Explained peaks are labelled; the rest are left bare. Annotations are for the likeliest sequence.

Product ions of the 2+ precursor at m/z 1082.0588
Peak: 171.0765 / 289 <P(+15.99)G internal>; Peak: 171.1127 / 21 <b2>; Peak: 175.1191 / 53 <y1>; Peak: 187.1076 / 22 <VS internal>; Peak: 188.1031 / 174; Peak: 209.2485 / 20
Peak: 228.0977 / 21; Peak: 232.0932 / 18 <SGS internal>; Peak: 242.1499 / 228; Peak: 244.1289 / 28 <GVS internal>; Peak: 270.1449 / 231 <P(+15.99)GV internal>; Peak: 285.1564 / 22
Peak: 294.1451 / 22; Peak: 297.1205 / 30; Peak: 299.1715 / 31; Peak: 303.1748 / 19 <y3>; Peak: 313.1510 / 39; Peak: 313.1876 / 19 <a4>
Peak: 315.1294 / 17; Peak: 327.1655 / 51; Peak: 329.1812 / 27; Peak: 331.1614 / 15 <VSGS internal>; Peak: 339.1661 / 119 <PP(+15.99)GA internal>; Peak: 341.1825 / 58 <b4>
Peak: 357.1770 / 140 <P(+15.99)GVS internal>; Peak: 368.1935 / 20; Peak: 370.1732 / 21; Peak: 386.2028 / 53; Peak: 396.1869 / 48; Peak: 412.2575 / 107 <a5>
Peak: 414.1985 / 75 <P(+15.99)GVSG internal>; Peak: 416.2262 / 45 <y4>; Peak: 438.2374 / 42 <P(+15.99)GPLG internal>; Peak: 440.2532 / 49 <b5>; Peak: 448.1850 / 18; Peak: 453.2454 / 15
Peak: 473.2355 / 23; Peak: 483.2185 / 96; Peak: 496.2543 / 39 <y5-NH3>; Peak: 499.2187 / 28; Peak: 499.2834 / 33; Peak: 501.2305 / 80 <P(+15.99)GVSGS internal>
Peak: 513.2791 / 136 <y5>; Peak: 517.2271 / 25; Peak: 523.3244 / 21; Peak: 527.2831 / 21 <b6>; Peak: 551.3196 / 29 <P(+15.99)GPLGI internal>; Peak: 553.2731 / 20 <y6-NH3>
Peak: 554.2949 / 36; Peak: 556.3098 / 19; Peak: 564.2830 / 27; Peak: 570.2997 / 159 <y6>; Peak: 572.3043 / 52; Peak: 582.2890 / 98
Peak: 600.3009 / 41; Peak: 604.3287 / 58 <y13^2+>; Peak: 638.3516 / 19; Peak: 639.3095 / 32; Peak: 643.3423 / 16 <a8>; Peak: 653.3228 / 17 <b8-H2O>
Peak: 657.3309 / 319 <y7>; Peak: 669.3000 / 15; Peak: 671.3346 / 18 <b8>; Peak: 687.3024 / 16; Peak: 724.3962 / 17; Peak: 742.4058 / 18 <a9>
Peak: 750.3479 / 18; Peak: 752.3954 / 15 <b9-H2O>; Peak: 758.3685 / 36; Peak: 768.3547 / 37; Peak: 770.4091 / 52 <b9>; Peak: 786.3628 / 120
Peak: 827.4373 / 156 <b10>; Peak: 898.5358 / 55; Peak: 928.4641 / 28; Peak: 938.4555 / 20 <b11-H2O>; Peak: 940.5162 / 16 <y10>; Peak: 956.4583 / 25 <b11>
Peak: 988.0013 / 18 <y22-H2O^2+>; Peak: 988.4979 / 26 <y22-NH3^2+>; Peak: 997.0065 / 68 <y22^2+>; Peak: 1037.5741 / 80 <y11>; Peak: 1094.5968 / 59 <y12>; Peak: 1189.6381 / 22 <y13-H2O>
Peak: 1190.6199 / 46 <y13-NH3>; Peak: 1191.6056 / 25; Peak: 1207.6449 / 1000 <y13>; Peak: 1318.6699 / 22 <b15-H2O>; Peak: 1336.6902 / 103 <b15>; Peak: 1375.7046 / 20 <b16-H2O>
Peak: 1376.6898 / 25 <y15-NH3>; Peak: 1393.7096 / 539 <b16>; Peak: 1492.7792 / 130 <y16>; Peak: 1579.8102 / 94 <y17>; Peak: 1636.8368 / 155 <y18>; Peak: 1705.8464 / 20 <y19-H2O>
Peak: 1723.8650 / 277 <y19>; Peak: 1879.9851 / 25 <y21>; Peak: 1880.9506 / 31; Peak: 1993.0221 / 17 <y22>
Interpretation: GLP(+15.99)GVSGSVGEP(+15.99)GPLGISGPP(+15.99)GAR (90%)
Modified residues: oxidation on P3, oxidation on P12 and oxidation on P21; Elemental formula: C92H151N27O33; Monoisotopic mass: 2162.0968 Da; Precursor error: +2.9 ppm; Explained intensity: 75%; Bond coverage: 21 of 23; Protein match: Fibrillar collagen NC1 domain-containing protein (COL1A2, A0ABI7WFR3); Taxon: Felis catus; Residues the ladder does not order: G1-L2, G22-A23

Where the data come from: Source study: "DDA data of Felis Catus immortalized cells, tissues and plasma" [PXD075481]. Organism: Felis catus. Sample conditions: material: brain tissue; health: healthy. The peptides come from proteins digested with trypsin. Which instrument and fragmentation? Q Exactive HF and HCD.